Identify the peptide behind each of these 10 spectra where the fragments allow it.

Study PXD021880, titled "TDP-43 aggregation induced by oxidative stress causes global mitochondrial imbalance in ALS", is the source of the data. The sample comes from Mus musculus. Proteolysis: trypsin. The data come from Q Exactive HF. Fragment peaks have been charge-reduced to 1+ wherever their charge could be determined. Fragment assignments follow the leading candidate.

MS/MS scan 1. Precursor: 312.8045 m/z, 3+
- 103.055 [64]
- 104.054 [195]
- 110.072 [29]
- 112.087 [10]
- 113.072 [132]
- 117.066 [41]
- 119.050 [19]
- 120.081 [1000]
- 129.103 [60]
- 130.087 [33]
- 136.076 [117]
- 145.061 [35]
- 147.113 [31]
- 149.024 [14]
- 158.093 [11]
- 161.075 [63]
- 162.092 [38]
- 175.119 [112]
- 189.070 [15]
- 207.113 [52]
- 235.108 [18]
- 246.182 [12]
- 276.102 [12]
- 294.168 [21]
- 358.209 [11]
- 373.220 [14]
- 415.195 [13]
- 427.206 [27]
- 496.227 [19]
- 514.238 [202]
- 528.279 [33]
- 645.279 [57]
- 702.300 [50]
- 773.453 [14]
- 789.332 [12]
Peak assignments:
175.119 y1
427.206 y3
514.238 y4
645.279 y5
702.300 y6
789.332 y7
235.108 b2
158.093 y1-NH3
294.168 y2-H2O
496.227 y4-H2O
207.113 a2
117.066 int SG-CO
145.061 int SG
161.075 int GM-CO
189.070 int GM
276.102 int SGM
104.054 imm(M)
110.072 imm(H)
112.087 imm(R-NH3)
120.081 imm(F)
Peptide candidates: {"FSGMSDHR": "high, 99%"}
Calculated mass: 935.3919 Da
Explained intensity: 77%

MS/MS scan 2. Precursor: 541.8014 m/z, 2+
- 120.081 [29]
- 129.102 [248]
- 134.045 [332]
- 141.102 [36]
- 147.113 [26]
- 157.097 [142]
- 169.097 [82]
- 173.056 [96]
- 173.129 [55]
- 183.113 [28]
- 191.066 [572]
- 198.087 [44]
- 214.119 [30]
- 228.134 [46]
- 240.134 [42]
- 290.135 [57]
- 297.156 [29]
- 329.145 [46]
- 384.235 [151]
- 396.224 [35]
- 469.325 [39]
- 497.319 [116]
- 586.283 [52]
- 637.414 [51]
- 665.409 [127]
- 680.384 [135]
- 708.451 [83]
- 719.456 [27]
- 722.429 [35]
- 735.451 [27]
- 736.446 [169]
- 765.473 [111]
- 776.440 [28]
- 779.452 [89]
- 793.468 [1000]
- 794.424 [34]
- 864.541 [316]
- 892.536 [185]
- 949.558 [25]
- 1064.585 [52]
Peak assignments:
134.045 y1
191.066 y2
290.135 y3
586.283 y7
228.134 b2
384.235 b3
497.319 b4
665.409 b6
736.446 b7
793.468 b8
892.536 b9
949.558 b10
173.056 y2-H2O
329.145 y4-H2O
776.440 b8-NH3
469.325 a4
637.414 a6
708.451 a7
765.473 a8
864.541 a9
129.102 int GV-CO
141.102 int PA-CO
157.097 int GV
169.097 int PA
214.119 int GVG
240.134 int PAA
297.156 int PAAG
396.224 int PAAGV
Peptide candidates: {"LNRLPAAGVGD": "high, 99%"}
Calculated mass: 1081.5880 Da
Explained intensity: 88%
From protein: Large ribosomal subunit protein uL14 (Rpl23, P62830)
Protein positions: 49-59

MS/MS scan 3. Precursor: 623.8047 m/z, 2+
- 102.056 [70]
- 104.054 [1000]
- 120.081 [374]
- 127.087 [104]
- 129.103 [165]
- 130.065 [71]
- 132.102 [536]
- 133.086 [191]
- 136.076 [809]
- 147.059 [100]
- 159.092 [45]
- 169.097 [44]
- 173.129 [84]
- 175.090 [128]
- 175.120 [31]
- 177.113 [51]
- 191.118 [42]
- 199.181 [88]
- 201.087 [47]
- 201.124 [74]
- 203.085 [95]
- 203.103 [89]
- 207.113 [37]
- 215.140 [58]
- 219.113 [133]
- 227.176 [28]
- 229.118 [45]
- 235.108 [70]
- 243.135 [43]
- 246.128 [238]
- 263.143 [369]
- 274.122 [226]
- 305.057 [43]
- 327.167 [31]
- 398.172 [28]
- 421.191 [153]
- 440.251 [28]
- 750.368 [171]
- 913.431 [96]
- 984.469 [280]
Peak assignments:
132.102 y1
263.143 y2
750.368 b6
913.431 b7
984.469 b8
327.167 b3-H2O
440.251 b4-H2O
175.090 int AM-CO
203.085 int AM
207.113 int YA-CO
215.140 int EI-CO
235.108 int YA
243.135 int EI
398.172 int YYA
102.056 imm(E)
104.054 imm(M)
136.076 imm(Y)
Peptide candidates: {"KSEIEYYAML": "medium, 80%"}

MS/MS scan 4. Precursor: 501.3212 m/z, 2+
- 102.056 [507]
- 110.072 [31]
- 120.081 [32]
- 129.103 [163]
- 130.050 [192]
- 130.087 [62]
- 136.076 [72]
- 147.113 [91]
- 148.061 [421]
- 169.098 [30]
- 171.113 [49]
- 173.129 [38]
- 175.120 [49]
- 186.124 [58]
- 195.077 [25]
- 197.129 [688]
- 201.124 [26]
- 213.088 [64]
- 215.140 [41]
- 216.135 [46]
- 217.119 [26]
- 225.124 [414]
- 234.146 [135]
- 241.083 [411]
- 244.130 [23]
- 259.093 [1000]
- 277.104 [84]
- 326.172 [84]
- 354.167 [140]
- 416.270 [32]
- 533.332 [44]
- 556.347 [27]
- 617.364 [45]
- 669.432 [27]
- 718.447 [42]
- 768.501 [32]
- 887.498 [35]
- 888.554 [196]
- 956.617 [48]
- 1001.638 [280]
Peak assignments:
147.113 y1
234.146 y2
533.332 y5
718.447 y6
416.270 y7²⁺
888.554 y8
171.113 b2
556.347 b5
669.432 b6
768.501 b7
129.103 y1-H2O
130.087 y1-NH3
216.135 y2-H2O
217.119 y2-NH3
215.140 y4-NH3²⁺
1001.638 prec
Peptide candidates: {"LGLK[Carbamidomethyl]SLVSK": "low, 40%"}

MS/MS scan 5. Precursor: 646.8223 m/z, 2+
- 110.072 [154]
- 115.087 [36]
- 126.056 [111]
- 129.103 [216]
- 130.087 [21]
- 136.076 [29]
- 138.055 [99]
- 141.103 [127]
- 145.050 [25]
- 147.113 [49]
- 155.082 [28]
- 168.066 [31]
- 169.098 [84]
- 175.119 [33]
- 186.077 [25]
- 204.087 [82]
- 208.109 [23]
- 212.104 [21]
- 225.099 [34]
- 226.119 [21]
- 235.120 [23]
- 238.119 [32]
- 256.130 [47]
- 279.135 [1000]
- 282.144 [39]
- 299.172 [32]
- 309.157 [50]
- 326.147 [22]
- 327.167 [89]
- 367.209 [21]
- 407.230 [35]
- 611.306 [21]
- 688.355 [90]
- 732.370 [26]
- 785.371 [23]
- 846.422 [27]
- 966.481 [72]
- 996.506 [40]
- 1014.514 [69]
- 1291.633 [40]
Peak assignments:
279.135 y2
407.230 y3
732.370 y6
966.481 y8
611.306 y11²⁺
169.098 b2
226.119 b3
327.167 b4
785.371 b8
1014.514 b10
208.109 b3-H2O
309.157 b4-H2O
996.506 b10-H2O
141.103 a2
299.172 a4
155.082 int PG
225.099 int HS
235.120 int PH
238.119 int PGT-H2O
256.130 int PGT
326.147 int SHT
367.209 int HTK
688.355 int PHSHTK
110.072 imm(H)
136.076 imm(Y)
Peptide candidates: {"APGTPHSHTKPY": "high, 99%"}
Calculated mass: 1291.6309 Da
Explained intensity: 72%
From protein: Large ribosomal subunit protein eL18 (Rpl18, P35980)
Protein positions: 155-166

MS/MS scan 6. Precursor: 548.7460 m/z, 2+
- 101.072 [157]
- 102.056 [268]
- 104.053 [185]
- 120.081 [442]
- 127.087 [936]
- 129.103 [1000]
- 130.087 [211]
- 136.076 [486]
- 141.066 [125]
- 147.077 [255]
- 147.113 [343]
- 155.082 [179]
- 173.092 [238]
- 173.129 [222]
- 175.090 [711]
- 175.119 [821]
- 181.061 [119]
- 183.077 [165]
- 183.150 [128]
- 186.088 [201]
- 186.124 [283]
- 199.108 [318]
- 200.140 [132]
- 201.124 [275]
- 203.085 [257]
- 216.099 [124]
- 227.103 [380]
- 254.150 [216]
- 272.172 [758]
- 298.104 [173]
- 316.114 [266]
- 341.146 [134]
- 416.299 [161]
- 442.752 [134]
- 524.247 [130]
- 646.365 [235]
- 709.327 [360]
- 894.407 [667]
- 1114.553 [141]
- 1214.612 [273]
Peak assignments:
175.119 y1
524.247 y4
709.327 y7
894.407 y10
203.085 b2
175.090 a2
186.088 int GGA
216.099 int GAS
104.053 imm(M)
120.081 imm(F)
Peptide candidates: {"AMGGAGGASFDR": "medium, 80%"}

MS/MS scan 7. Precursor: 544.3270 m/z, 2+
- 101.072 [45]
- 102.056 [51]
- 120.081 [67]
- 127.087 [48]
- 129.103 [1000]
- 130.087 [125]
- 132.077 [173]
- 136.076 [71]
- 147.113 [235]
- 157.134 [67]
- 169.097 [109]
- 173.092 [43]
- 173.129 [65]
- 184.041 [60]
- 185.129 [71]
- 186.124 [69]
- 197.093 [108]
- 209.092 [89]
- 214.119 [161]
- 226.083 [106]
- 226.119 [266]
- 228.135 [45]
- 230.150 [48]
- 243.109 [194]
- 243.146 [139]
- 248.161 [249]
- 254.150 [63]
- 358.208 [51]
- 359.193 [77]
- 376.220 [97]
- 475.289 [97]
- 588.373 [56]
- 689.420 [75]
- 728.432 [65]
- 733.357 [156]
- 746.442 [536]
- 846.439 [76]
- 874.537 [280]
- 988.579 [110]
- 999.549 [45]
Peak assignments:
147.113 y1
248.161 y2
376.220 y3
475.289 y4
588.373 y5
689.420 y6
746.442 y7
874.537 y8
988.579 y9
214.119 b2
129.103 y1-H2O
130.087 y1-NH3
230.150 y2-H2O
358.208 y3-H2O
359.193 y3-NH3
728.432 y7-H2O
197.093 b2-NH3
186.124 a2
228.135 int VQ
243.146 int NK
101.072 imm(Q)
Peptide candidates: {"VNKGTLVQTK": "high, 99%"}
Calculated mass: 1086.6397 Da
Explained intensity: 67%
From protein: Histone H1.1 (H1-1, P43275)
Protein positions: 90-99

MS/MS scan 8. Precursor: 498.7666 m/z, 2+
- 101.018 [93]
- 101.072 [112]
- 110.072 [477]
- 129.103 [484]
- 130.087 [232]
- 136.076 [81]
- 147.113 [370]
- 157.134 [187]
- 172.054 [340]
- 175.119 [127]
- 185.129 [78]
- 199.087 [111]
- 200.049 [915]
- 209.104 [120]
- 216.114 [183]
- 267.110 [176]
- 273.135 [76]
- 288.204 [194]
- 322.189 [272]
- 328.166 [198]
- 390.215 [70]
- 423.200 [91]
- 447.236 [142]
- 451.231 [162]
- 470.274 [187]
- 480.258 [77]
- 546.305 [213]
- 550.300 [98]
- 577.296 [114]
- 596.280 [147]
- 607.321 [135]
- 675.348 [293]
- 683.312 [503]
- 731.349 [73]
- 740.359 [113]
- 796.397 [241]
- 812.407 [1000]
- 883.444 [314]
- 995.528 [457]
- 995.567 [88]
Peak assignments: none
Peptide candidates: not identified

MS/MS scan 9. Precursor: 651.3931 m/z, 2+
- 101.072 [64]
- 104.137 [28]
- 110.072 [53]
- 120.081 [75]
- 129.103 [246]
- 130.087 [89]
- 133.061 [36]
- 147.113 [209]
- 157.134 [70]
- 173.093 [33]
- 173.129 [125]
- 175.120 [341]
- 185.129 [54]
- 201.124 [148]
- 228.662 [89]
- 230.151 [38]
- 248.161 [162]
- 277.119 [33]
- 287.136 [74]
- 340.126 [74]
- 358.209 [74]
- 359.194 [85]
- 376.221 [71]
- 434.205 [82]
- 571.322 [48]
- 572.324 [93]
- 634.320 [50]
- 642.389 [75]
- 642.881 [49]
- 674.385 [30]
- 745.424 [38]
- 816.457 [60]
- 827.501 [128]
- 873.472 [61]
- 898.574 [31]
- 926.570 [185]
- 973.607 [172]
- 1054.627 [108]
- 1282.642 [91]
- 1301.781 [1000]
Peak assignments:
147.113 y1
248.161 y2
376.221 y3
201.124 b2
827.501 b8
926.570 b9
1054.627 b10
129.103 y1-H2O
130.087 y1-NH3
230.151 y2-H2O
358.209 y3-H2O
359.194 y3-NH3
173.129 a2
898.574 a9
642.389 prec-H2O²⁺
642.881 prec-NH3²⁺
1301.781 prec
101.072 imm(Q)
Peptide candidates: {"SLVNK[Methyl]GTLVQTK": "very low, 35%"}

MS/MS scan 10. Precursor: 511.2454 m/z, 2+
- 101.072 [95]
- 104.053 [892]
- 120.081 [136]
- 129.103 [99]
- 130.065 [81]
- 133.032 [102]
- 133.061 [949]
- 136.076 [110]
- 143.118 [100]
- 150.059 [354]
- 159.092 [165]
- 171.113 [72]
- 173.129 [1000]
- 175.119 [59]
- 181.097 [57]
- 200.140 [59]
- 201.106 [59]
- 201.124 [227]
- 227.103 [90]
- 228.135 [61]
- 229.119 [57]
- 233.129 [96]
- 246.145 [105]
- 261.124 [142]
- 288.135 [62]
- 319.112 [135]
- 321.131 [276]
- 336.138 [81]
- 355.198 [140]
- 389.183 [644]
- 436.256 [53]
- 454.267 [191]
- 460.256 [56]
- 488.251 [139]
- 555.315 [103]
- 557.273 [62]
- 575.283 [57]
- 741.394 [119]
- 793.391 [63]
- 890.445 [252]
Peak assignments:
150.059 y1
336.138 y2
793.391 y6
890.445 y7
201.106 a2
355.198 int PEK
454.267 int PEKV
555.315 int PEKVT
741.394 int PEKVTW
104.053 imm(M)
159.092 imm(W)
Peptide candidates: {"MPEKVTWM": "medium, 80%"}